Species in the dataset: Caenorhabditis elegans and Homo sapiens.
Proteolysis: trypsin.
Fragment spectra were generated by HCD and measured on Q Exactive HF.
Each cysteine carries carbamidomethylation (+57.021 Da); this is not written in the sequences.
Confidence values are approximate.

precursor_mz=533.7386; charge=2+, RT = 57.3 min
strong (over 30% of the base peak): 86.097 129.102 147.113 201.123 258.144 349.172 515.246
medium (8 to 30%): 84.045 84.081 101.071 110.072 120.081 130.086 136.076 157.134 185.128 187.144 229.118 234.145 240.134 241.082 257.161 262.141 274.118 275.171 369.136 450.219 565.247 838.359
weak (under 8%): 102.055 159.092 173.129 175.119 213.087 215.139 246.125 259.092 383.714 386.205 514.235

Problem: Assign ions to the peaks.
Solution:
147.113 y1
234.145 y2
450.219 y4
565.247 y5
838.359 y7
229.118 b2
129.102 y1-H2O
130.086 y1-NH3
274.118 y5-H2O(2+)
201.123 a2
84.045 Imm-E-H2O
84.081 Imm-K-NH3
86.097 Imm-L/I
102.055 Imm-E
159.092 Imm-W

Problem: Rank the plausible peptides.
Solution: DISWDSESK [firm]

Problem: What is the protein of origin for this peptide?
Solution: Actin-interacting protein 1 (unc-78, Q11176, Caenorhabditis elegans), residues 108 to 116.

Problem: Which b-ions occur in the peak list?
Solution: b2.

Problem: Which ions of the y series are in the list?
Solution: y1, y2, y4, y5 and y7.

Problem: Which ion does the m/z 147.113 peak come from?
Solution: Ion: y1. m/z: 147.113. Corresponds to the last residue (K), charge 1+.